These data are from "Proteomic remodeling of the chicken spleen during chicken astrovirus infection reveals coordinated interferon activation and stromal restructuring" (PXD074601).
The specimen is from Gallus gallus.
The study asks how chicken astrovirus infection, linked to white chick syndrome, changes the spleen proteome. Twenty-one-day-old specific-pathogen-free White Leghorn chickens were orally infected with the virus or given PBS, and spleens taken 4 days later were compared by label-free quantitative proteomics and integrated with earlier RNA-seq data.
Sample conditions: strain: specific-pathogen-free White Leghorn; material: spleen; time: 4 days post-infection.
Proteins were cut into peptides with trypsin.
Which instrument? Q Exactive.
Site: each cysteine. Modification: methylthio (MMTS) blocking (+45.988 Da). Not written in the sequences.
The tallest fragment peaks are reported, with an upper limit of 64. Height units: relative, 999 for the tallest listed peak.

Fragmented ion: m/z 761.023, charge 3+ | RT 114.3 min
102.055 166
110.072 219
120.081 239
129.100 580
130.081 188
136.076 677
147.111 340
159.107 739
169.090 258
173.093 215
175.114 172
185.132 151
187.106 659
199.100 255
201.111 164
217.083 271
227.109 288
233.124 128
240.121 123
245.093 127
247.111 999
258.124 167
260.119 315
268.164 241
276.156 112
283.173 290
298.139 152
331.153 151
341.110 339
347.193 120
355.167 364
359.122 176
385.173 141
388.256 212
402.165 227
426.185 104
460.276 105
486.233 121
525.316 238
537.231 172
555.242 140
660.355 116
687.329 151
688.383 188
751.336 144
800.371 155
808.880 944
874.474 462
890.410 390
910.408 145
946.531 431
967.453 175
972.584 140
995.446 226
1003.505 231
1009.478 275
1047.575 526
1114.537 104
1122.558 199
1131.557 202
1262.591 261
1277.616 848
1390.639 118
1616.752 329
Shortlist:
- VSVSEYPEQMQEWYHGALK	confident
Elemental formula: C103H149N25O32S; Theoretical neutral mass: 2280.0521 Da; Backbone bonds with an ion: 12 of 18; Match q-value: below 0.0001; Protein: NOP14 nucleolar protein (NOP14, A0A8V0Z2J9); Residues: 744-762; Observed mass: 2280.047 Da; Residues whose order the peaks leave open: V1-S2, V3-E5, P7-E8, G16-L18
Peaks accounted for:
y1: 147.111
y4: 388.256
y5: 525.316
y6: 688.383
y7: 874.474
y8: 1003.505
y9: 1131.557
y10: 1262.591
y11: 1390.639
y13: 1616.752
y13^2: 808.880
y14^2: 890.410
b2: 187.106
y9-NH3: 1114.537
y11-NH3^2: 687.329
y12-H2O^2: 751.336
y13-NH3^2: 800.371
b3-H2O: 268.164
immonium E: 102.055
immonium H: 110.072
immonium Y: 136.076